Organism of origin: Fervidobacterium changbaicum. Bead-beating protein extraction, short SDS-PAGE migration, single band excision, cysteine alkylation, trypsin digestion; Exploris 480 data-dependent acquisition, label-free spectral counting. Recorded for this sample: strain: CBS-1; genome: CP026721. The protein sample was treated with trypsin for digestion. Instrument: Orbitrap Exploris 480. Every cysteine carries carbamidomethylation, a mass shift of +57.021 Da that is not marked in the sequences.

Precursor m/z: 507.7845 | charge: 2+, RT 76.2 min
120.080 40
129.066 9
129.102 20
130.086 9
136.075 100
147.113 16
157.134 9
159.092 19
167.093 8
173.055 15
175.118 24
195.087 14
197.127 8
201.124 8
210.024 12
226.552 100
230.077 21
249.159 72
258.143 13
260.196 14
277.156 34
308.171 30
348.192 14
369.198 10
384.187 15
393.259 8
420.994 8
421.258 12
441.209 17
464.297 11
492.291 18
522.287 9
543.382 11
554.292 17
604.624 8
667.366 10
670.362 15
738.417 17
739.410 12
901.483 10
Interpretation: LYAILGHLD
Confidence: firm
Chemical formula: C48H75N11O13
Mass error: -0.1 ppm
Protein: Dipeptidase PepV (CBS1_03645, A0ABX5QR39)
Taxon: Fervidobacterium changbaicum
Measured neutral mass: 1013.554 Da
Termini: one end was not made by the enzyme
Explained peaks:
120.080 40 ?
129.066 9 ?
129.102 20 ?
130.086 9 ?
136.075 100 immonium Y
147.113 16 ?
157.134 9 ?
159.092 19 ?
167.093 8 ?
173.055 15 ?
175.118 24 ?
195.087 14 ?
197.127 8 ?
201.124 8 ?
210.024 12 ?
226.552 100 ?
230.077 21 ?
249.159 72 a2
258.143 13 ?
260.196 14 ?
277.156 34 b2
308.171 30 internal LGH
348.192 14 b3
369.198 10 ?
384.187 15 y3
393.259 8 ?
420.994 8 ?
421.258 12 internal ILGH
441.209 17 y4
464.297 11 ?
492.291 18 ?
522.287 9 ?
543.382 11 ?
554.292 17 y5
604.624 8 ?
667.366 10 y6
670.362 15 ?
738.417 17 y7
739.410 12 ?
901.483 10 y8